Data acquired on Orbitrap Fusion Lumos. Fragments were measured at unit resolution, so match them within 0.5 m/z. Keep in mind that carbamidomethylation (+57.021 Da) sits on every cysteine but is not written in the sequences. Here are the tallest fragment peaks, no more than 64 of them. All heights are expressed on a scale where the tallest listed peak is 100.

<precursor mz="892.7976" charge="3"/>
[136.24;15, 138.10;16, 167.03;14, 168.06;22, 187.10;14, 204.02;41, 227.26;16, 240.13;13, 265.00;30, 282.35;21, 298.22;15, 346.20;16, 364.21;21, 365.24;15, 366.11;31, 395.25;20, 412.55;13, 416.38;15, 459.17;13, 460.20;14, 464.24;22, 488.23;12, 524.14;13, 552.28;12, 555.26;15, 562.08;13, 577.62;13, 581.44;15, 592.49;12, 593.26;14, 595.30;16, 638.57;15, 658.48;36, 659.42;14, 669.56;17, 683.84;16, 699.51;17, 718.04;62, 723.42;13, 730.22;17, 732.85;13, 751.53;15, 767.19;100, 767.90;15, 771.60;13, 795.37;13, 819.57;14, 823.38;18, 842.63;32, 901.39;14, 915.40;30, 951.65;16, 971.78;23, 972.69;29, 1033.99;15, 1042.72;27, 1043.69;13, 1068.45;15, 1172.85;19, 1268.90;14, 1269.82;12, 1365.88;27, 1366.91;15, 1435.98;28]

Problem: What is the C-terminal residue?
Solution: Lysine (K)

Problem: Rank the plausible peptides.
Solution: VYTISGEPALLPS(+79.97)PEAEAIELAVVK, probability 99%

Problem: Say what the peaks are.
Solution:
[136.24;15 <immonium Y>, 138.10;16 <?>, 167.03;14 <?>, 168.06;22 <?>, 187.10;14 <?>, 204.02;41 <?>, 227.26;16 <?>, 240.13;13 <?>, 265.00;30 <?>, 282.35;21 <?>, 298.22;15 <?>, 346.20;16 <b3-H2O>, 364.21;21 <b3>, 365.24;15 <?>, 366.11;31 <?>, 395.25;20 <?>, 412.55;13 <?>, 416.38;15 <y4>, 459.17;13 <?>, 460.20;14 <?>, 464.24;22 <?>, 488.23;12 <?>, 524.14;13 <?>, 552.28;12 <?>, 555.26;15 <?>, 562.08;13 <?>, 577.62;13 <?>, 581.44;15 <?>, 592.49;12 <?>, 593.26;14 <?>, 595.30;16 <?>, 638.57;15 <?>, 658.48;36 <y6>, 659.42;14 <y6 13C>, 669.56;17 <y13-H3PO4(2+)>, 683.84;16 <?>, 699.51;17 <?>, 718.04;62 <y14-H3PO4(2+)>, 723.42;13 <?>, 730.22;17 <?>, 732.85;13 <?>, 751.53;15 <?>, 767.19;100 <y14(2+)>, 767.90;15 <?>, 771.60;13 <y7>, 795.37;13 <?>, 819.57;14 <?>, 823.38;18 <y15(2+)>, 842.63;32 <y8>, 901.39;14 <?>, 915.40;30 <y18-H3PO4(2+) or y17(2+)>, 951.65;16 <?>, 971.78;23 <y9>, 972.69;29 <?>, 1033.99;15 <?>, 1042.72;27 <y10>, 1043.69;13 <y10 13C>, 1068.45;15 <?>, 1172.85;19 <?>, 1268.90;14 <y12>, 1269.82;12 <y12 13C>, 1365.88;27 <?>, 1366.91;15 <?>, 1435.98;28 <?>]

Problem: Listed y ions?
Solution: y4, y6, y7, y8, y9, y10, y12, y14 and y15.